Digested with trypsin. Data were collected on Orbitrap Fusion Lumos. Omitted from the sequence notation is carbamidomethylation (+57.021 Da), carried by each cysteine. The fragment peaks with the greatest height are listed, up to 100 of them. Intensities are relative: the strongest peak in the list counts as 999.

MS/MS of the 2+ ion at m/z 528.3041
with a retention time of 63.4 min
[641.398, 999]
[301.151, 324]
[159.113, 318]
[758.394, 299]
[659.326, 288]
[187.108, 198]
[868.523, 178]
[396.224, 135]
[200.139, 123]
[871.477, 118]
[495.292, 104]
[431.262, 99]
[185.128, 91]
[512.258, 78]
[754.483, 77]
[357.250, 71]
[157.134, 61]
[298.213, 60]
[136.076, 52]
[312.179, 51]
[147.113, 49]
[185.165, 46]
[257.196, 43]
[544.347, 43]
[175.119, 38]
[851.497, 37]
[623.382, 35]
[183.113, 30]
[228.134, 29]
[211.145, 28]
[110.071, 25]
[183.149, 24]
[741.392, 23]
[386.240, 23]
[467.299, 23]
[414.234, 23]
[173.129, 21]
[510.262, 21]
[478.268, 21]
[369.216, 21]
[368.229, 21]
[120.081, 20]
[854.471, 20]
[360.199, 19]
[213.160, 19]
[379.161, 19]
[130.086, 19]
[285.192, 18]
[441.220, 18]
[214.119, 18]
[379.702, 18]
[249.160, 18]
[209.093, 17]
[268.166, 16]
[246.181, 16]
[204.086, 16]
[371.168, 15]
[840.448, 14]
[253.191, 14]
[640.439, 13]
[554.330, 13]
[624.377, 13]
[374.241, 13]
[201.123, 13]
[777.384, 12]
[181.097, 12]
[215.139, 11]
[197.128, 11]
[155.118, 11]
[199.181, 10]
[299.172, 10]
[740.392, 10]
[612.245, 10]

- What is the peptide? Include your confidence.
  ALIVFAEHR 99%

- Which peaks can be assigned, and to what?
  imm. H = 110.071, imm. F = 120.081, a2 = 157.134, y1 = 175.119, b2 = 185.128, b3 = 298.213, y2 = 312.179, y6 2+ = 379.702, int IVFA = 431.262, y3 = 441.220, y4 = 512.258, b5 = 544.347, y5 = 659.326, y6 = 758.394, y7 = 871.477

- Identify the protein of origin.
  Lysosomal Pro-X carboxypeptidase (g.32271, A0A1B6FJ00, Cuerna arida), residues 95 to 103; it is shared, with other genes numbering 3.